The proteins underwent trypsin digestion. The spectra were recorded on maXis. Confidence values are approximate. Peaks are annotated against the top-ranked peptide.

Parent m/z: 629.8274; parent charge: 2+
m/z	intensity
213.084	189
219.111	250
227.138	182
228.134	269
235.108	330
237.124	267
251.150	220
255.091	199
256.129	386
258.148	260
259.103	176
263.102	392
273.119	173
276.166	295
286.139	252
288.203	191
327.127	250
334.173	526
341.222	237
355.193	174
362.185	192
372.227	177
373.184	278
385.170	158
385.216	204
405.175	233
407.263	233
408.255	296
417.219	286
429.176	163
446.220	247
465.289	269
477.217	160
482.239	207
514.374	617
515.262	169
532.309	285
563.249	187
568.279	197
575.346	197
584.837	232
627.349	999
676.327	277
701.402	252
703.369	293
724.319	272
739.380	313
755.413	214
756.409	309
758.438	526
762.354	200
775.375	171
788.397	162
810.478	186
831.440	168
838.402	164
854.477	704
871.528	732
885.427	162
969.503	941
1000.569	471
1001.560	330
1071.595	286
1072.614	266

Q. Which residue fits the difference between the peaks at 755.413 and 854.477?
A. gap=99.064; residue=valine (V); residue mass=99.068

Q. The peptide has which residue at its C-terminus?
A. K = lysine.

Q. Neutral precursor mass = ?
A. 1257.640 Da; that is (m/z − 1.00728) times 2.

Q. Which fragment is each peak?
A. {"407.263": "y3", "627.349": "y5", "755.413": "y6", "854.477": "y7", "969.503": "y8", "405.175": "b4"}

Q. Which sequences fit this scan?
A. AAFDVQYGLFK
Match confidence: 99%
Runners-up: none in contention

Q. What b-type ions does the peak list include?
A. b4.

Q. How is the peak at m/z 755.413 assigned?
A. That's y6 at m/z 755.413, in other words the last 6 residues (QYGLFK), charge 1+.

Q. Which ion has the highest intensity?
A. Ion: y5. m/z: 627.349. Corresponds to the last 5 residues (YGLFK), charge 1+.

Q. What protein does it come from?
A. E3 ubiquitin-protein ligase UPL6 (UPL6, Q8RWB8), residues 727 to 737 (shared; other genes: 2).